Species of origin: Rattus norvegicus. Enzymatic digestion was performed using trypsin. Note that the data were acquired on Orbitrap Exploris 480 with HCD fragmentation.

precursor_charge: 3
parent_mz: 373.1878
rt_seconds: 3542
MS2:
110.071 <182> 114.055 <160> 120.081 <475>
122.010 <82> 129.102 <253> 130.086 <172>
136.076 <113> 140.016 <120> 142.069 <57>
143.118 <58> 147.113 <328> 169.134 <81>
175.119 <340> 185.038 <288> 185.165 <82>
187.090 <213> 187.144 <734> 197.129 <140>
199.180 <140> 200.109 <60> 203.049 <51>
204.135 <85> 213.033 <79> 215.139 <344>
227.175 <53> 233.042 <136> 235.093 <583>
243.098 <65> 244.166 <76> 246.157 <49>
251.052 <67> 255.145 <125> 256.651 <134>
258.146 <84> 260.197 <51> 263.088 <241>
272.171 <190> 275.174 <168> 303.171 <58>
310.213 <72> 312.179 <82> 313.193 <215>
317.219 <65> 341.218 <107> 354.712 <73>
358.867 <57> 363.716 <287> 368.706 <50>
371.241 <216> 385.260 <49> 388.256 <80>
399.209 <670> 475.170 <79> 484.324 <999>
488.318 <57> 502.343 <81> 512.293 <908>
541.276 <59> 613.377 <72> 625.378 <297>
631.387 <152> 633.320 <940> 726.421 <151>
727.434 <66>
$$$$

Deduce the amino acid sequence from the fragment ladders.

Precursor m/z 373.1878, charge 3+, neutral mass 1116.542 Da.

y ions: C-terminus first, starting mass water plus a proton (19.018):
y1 175.119: +156.101 = R
y2 312.179: +137.060 = H
y3 399.209: +87.030 = S
y4 512.293: +113.084 = L/I
y5 625.378: +113.085 = L/I
y6 726.421: +101.043 = T
From the final y ion to the whole peptide (MH+): 391.13 = an unassigned stretch

What the steps support is <391.13>TLLSHR; they leave the rest open. Read L as L or I.

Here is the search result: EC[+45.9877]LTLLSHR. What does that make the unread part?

391.13 = EC[+45.9877]L (calculated 391.124)
Total: 1116.542 Da calculated, 1116.542 Da from the precursor.

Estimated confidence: firm, 99%
Peak assignments: H immonium = 110.071, y1 = 175.119, y3++ = 200.109, a2 = 251.052, y4++ = 256.651, y2 = 312.179, y5++ = 313.193, y6-H2O++ = 354.712, y6++ = 363.716, y3 = 399.209, b4-H2O = 475.170, y4 = 512.293, y5 = 625.378, y6 = 726.421